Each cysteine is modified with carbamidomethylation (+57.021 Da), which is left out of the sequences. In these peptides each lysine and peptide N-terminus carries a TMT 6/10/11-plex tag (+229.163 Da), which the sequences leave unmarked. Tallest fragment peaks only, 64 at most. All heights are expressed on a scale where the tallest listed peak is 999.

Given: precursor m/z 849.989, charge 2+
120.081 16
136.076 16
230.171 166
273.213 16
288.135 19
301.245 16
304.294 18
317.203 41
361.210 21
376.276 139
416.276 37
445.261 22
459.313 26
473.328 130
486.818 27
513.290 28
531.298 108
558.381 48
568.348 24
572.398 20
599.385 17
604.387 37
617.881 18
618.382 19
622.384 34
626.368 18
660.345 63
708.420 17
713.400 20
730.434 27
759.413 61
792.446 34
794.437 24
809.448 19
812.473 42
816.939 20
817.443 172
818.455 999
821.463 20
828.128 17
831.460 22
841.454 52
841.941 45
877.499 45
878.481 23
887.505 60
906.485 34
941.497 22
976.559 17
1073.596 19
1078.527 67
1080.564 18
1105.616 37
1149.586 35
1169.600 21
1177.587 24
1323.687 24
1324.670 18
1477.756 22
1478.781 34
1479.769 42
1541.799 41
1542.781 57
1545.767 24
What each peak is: 376.276 is y1 +K, 604.387 is y3 +LD, 887.505 is y6 +PAD, 1073.596 is y8 +SV, 513.290 is b3 +GPE, 626.368 is b4 +I, 713.400 is b5 +S, 812.473 is b6 +V, 1323.687 is b11, 230.171 is cleaved tag
Proposed sequence: GPEISVPADLDK [probable]
PTMs: only the fixed ones
Elemental formula: C70[13C]8H129N15[15N]2O24
Calculated mass: 1697.9605 Da
Cleavages seen: 6 of 11
Protein match: Utrophin (Utrn, G3V7L1)
Residues: 2209-2220
Observed mass: 1697.963 Da
Residues the ladder does not order: G1-E3, P7-D9, L10-D11
Likely interfering peptide: SVDEVFGDVM(+15.99)K, 2+, precursor 850.45. Ions: 531.298 is b3, 622.384 is y3, 660.345 is b4, 759.413 is b5, 941.497 is y6, 1078.527 is b8, 1169.600 is y8, 1177.587 is b9

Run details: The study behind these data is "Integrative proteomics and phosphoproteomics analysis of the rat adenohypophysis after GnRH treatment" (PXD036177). Origin (species): Rattus norvegicus. The sample: material: adenohypophysis; multiplexed conditions: negative control and GnRH (gonadorelin) treated. Peptides were produced with trypsin as the protease. Data were collected with HCD fragmentation on Q Exactive HF.